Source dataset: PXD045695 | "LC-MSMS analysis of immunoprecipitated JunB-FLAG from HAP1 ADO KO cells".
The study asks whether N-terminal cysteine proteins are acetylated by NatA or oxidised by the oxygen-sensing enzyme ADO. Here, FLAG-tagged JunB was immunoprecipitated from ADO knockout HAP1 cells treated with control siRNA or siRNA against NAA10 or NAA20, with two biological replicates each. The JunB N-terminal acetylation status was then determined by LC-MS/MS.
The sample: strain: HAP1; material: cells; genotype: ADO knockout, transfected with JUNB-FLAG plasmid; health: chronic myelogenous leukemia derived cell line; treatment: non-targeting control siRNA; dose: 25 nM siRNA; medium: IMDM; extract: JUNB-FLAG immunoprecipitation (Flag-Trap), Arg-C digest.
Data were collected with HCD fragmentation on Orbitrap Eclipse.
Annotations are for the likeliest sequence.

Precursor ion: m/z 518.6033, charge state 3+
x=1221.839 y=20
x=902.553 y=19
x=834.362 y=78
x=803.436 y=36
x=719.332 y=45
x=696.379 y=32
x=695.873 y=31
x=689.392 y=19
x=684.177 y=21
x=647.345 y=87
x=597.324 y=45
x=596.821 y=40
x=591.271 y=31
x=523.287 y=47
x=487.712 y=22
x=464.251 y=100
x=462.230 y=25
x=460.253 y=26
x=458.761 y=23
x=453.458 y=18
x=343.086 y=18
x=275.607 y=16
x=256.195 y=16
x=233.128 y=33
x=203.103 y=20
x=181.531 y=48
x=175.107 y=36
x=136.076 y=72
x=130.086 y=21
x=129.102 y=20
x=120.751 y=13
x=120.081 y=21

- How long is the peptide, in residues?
  13 residues in total.

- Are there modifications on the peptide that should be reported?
  The answer is no.

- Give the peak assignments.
  y12^3 (464.251) | y11^2 (647.345) | Y immonium (136.076) | y9^2 (523.287) | y10^2 M+1 (597.324) | y10^2 (596.821) | y7 (803.436) | a2 (233.128) | y12^2 M+1 (696.379) | y12^2 (695.873) | y4 (460.253) | y8^2 (458.761) | F immonium (120.081) | y6 (689.392)

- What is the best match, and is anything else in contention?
  YPTFEINTKSTPR
Certainty: 99%
Close rivals: none in contention